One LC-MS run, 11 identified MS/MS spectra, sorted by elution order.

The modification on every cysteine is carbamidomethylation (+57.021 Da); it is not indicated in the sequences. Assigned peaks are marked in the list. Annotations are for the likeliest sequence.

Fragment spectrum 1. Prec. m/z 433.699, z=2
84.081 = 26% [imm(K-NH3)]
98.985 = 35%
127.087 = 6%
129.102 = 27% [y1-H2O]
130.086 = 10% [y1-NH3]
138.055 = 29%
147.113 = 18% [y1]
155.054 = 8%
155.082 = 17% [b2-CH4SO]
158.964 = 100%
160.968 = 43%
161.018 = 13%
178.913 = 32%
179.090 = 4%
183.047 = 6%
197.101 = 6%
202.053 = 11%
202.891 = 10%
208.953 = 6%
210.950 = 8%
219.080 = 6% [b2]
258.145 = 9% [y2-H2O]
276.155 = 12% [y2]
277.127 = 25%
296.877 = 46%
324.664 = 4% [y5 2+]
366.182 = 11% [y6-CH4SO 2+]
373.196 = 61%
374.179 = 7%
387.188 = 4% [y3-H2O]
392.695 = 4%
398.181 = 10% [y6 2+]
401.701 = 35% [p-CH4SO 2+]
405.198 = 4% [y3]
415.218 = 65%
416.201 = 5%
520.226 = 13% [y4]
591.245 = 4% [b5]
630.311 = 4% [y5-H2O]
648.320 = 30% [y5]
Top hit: AM[+15.9949]KDEEK
Confidence: almost certain
PTMs: oxidation on M2 | Elemental formula: C34H59N9O15S | Matched intensity: 31%

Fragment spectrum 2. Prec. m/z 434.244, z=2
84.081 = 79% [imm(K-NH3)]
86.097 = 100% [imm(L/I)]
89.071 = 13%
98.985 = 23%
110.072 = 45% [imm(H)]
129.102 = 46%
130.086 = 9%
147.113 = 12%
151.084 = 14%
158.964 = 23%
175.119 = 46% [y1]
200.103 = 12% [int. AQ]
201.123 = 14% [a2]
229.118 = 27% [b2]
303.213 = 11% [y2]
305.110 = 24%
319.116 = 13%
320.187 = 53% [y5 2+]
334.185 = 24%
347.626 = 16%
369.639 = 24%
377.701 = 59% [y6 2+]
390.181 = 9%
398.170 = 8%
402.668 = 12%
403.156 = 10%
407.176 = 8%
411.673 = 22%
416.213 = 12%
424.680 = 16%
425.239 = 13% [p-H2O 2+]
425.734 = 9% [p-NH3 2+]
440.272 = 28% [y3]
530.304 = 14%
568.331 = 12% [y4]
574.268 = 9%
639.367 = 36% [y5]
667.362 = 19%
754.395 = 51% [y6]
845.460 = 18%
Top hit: IDAQHKR
Confidence: almost certain
PTMs: none | Elemental formula: C36H62N14O11 | Matched intensity: 60%

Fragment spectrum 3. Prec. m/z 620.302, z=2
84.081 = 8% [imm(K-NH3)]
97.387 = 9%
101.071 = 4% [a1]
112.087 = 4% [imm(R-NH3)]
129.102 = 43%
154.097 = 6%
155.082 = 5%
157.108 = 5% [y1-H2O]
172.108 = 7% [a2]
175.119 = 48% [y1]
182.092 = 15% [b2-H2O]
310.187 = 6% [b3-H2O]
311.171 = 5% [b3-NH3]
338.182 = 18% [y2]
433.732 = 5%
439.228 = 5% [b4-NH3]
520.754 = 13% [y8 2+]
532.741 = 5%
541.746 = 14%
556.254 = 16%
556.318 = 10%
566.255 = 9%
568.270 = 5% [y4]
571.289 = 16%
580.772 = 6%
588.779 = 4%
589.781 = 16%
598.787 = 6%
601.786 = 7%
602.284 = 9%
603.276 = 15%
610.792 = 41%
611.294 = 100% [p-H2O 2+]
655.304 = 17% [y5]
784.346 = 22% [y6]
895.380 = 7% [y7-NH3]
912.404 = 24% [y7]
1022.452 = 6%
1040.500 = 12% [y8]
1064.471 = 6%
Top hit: QAKQESTEYR
Confidence: almost certain
PTMs: none | Elemental formula: C51H82N16O20 | Matched intensity: 56%

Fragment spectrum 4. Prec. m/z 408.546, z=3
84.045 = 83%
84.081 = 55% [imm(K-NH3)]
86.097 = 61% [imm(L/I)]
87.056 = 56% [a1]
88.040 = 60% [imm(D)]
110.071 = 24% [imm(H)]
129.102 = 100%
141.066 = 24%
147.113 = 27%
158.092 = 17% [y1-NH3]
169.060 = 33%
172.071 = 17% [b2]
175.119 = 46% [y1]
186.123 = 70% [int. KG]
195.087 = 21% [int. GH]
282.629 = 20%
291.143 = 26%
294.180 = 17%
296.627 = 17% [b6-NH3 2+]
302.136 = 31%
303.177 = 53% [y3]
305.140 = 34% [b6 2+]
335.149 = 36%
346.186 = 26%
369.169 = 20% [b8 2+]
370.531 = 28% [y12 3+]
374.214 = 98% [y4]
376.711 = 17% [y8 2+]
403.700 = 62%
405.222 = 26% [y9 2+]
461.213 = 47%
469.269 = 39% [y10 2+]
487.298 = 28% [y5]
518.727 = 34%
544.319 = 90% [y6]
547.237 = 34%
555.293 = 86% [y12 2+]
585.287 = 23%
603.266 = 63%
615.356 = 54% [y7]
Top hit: NGDKGHAGLAGAR
Confidence: almost certain
PTMs: none | Elemental formula: C49H82N20O17 | Matched intensity: 60%

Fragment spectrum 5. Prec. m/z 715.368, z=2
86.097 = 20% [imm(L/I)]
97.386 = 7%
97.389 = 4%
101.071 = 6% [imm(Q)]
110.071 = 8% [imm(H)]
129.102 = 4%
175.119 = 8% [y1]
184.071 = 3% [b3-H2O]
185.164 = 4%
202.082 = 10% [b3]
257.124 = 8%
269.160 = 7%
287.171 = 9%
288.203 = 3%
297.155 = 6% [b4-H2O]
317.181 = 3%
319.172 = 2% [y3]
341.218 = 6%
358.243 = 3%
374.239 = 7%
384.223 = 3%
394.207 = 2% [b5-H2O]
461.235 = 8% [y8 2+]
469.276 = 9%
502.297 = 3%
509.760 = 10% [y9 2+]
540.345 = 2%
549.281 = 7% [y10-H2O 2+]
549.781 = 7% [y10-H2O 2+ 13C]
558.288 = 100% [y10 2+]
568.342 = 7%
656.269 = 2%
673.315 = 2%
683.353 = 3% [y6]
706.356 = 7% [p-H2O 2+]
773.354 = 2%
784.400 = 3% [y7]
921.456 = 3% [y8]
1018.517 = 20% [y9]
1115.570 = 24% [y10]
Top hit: GGSLPPHTQVHGSR
Confidence: almost certain
PTMs: none | Elemental formula: C60H96N22O19 | Matched intensity: 73%

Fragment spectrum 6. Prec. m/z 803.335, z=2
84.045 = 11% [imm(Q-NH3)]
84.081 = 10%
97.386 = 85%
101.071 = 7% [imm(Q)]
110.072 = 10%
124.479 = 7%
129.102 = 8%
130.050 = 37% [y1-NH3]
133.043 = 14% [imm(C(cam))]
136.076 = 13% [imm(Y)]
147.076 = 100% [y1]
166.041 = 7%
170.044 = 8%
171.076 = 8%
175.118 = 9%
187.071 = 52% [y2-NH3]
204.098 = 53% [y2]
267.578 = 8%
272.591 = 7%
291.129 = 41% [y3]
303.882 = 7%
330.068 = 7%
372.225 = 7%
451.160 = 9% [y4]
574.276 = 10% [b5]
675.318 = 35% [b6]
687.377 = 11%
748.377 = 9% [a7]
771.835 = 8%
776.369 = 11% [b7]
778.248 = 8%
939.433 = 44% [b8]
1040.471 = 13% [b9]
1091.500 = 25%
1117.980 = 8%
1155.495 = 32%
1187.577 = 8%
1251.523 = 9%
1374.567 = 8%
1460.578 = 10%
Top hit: RGNM[+15.9949]VTTYTDCSGQ
Confidence: almost certain
PTMs: oxidation on M4 | Elemental formula: C62H100N20O26S2 | Matched intensity: 59%

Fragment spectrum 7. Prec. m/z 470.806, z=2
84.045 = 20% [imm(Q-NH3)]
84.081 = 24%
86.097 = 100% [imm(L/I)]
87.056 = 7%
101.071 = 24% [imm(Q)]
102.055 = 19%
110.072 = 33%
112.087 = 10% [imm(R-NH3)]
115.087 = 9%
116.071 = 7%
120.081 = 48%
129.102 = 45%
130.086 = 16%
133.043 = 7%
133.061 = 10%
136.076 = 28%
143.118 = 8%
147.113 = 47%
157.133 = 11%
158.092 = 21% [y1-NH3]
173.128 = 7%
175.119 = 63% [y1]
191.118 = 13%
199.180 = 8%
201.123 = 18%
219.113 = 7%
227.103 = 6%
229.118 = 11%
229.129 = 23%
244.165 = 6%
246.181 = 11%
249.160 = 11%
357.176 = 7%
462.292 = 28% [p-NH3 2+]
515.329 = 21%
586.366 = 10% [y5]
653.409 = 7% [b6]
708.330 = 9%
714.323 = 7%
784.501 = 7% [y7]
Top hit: RVVQIGIR
Confidence: almost certain
PTMs: none | Elemental formula: C41H77N15O10 | Matched intensity: 37%

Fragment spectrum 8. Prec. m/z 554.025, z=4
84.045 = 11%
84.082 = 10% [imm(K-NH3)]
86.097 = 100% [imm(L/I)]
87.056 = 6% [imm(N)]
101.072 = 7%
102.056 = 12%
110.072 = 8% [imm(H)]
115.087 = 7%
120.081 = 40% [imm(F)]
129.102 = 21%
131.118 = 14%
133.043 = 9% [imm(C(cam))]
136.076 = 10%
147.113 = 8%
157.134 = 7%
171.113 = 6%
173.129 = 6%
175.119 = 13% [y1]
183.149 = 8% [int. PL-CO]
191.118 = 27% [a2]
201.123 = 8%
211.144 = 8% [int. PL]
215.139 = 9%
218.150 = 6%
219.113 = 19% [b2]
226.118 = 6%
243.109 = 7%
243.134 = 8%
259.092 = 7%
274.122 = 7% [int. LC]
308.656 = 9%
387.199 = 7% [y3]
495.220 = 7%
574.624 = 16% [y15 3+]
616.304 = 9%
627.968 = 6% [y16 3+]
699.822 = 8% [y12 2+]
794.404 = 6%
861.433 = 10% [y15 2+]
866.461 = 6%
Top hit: AFLCPLICHNGGVCVKPDR
Confidence: highly likely
PTMs: only the fixed ones | Elemental formula: C95H153N29O26S3 | Matched intensity: 61%

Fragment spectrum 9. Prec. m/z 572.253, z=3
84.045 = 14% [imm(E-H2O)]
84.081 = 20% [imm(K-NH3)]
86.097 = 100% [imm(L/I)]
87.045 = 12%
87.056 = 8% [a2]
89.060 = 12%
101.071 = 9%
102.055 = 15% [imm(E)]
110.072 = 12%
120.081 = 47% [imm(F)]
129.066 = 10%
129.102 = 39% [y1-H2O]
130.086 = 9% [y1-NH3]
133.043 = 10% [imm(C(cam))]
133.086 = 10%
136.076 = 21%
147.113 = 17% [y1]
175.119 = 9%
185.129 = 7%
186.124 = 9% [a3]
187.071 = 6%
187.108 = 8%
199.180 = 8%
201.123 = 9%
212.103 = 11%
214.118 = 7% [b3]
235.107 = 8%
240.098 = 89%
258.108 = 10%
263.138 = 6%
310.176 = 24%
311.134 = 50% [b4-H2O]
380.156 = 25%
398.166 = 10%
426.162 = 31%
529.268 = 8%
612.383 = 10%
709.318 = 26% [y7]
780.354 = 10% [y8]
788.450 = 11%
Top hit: GGVDFALDCAGGSETMK
Confidence: highly likely
PTMs: only the fixed ones | Elemental formula: C70H111N19O27S2 | Matched intensity: 50%

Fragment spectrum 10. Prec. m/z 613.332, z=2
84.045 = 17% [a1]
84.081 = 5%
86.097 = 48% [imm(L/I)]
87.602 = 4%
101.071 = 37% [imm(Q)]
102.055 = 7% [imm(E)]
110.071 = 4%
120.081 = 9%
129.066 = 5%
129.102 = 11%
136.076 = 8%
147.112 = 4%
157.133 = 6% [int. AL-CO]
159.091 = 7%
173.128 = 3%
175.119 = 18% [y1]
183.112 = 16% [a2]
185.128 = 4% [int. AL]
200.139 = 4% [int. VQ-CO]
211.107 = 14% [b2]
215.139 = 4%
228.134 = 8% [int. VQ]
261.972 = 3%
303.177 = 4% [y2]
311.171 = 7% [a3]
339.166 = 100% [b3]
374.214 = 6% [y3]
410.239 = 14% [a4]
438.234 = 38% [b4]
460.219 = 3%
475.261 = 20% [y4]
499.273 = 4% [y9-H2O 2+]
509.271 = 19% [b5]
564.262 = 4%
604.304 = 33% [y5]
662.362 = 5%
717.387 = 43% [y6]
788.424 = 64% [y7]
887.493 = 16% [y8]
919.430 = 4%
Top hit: [-17.0265]-QVQVALETAQR
Confidence: almost certain
PTMs: cyclisation to pyroglutamate on the N-terminus | Elemental formula: C52H88N16O18 | Matched intensity: 87%

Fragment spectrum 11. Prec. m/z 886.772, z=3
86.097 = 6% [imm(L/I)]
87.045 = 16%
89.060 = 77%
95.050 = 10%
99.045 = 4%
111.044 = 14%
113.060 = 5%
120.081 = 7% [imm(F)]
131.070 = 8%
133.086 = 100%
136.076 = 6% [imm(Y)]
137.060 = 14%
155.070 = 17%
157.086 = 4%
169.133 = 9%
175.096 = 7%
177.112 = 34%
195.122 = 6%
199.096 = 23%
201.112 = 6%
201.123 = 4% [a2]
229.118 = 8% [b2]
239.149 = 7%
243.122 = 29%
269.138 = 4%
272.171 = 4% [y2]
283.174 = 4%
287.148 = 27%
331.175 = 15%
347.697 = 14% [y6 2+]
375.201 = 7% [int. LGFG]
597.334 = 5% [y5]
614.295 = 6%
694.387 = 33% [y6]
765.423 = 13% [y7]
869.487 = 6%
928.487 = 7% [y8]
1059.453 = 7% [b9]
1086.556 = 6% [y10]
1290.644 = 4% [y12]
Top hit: VELNDGHFM[+15.9949]PVLGFGTYAPPEVPR
Confidence: highly likely
PTMs: oxidation on M9 | Elemental formula: C122H180N30O35S | Matched intensity: 22%

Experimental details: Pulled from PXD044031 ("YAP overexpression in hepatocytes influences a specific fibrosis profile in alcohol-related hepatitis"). The biological source of the sample is Homo sapiens. The study examines fibrogenesis in severe alcohol-related hepatitis and how YAP-activated hepatocytes influence myofibroblast stimulation. Bulk proteomics compared soluble and insoluble protein fractions of liver tissue from patients with severe alcohol-related hepatitis, alcohol-related cirrhosis and healthy controls. Liver homogenised in RIPA buffer; soluble supernatant and insoluble pellet (re-extracted in RIPA) fractions; eFASP trypsin digestion; LC-MS/MS on Q Exactive Plus; MaxQuant label-free quantification. Experimental condition: material: liver tissue; extract: insoluble fraction (RIPA pellet re-extraction). The enzyme used for digestion was trypsin. Fragmentation was carried out by HCD, with Q Exactive Plus as the instrument.